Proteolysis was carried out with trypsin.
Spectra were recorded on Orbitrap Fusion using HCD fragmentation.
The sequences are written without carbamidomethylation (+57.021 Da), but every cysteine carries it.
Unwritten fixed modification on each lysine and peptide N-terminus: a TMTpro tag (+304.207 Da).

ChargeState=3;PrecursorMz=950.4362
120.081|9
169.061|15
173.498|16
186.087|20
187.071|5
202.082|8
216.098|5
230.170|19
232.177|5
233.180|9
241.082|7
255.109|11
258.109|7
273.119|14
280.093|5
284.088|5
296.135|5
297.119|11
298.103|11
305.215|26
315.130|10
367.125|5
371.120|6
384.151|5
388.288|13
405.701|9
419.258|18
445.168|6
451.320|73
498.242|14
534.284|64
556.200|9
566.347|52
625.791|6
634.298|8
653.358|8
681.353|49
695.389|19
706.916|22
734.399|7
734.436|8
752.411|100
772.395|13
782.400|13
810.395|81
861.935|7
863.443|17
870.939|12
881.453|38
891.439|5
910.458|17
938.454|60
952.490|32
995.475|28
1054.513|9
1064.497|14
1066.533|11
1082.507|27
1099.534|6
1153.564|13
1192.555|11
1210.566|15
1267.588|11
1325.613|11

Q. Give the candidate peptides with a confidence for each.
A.
  NDFEQGSQGQEGDSNAEGEDK [firm]

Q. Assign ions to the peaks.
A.
752.411 y4
810.395 b4
451.320 y1
534.284 b2
938.454 b5
566.347 y2
681.353 b3
881.453 y5
952.490 y6
995.475 b6
1082.507 b7
305.215 intact tag
186.087 int(QG)
695.389 y3
419.258 b1
863.443 y5-H2O
910.458 a5
169.061 int(EG-H2O)
1210.566 b8
1064.497 b7-H2O
273.119 int(QGS)
782.400 a4
1153.564 y8
297.119 int(EQG-H2O)
1267.588 b9
255.109 int(QGS-H2O)
1325.613 y10
1066.533 y7
1192.555 b8-H2O
315.130 int(EQG)
120.081 imm. F
1054.513 a7
653.358 a3
202.082 int(SN)
734.399 y4-H2O
258.109 int(EQ)
625.791 y9-H2O 2+
216.098 int(SQ)
187.071 int(EG)

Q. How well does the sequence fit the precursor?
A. Taking 950.4366 as the calculated m/z, the error equals -0.4 ppm.

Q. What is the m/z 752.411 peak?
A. mz=752.411; ion=y4; description=the last 4 residues (GEDK), charge 1+

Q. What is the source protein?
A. SPARC-like protein 1 (Sparcl1, P24054), residues 246 to 266.